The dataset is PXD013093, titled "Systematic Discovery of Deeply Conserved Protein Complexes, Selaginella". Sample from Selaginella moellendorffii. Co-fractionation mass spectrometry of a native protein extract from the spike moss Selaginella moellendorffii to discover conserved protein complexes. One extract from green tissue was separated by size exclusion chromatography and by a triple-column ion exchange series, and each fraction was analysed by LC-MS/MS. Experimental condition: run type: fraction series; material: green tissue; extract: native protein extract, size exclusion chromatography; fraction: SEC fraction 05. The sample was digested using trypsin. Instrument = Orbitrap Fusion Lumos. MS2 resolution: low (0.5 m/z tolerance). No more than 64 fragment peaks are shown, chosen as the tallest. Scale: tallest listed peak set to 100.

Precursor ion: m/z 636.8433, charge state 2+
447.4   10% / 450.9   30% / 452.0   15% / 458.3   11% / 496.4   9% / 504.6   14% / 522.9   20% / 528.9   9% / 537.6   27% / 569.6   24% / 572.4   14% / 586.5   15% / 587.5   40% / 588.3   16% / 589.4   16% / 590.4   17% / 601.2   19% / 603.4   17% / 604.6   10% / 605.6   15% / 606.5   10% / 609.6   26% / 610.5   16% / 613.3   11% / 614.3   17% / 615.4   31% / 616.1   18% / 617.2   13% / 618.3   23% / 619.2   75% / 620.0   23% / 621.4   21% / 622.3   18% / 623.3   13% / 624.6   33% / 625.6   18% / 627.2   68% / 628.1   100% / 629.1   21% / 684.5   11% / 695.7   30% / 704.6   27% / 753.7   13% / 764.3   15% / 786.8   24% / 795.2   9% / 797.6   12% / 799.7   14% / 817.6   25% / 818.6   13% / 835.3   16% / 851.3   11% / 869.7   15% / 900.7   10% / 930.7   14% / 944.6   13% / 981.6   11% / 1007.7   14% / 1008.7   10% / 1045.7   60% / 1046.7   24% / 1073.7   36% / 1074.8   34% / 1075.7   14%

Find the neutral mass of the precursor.
1271.672 Da, from (m/z − 1.00728) × 2.

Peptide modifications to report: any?
No.

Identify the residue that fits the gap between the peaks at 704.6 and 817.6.
The separation is 113.0, consistent with leucine or isoleucine (L/I) at residue mass 113.1.

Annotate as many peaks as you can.
447.4 = y(4); 589.4 = y(6) +AA; 704.6 = y(7) +D; 817.6 = y(8) +L; 930.7 = y(9) +I; 1045.7 = y(10) +D; 587.5 = y(11)^2 +K; 569.6 = b(5); 684.5 = b(6) +D; 628.1 = precursor-H2O^2; 818.6 = y(8) M+1; 1046.7 = y(10) M+1

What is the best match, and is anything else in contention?
  VKDILDAAGNEK (99%)

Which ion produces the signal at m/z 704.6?
Assignment for m/z 704.6: y(7), i.e. the last 7 residues (DAAGNEK), charge 1+.

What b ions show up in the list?
b5 and b6.

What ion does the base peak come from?
At m/z 628.1: precursor-H2O^2, corresponding to the whole peptide after loss of water.

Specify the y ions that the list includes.
y4, y6, y7, y8, y9, y10 and y11.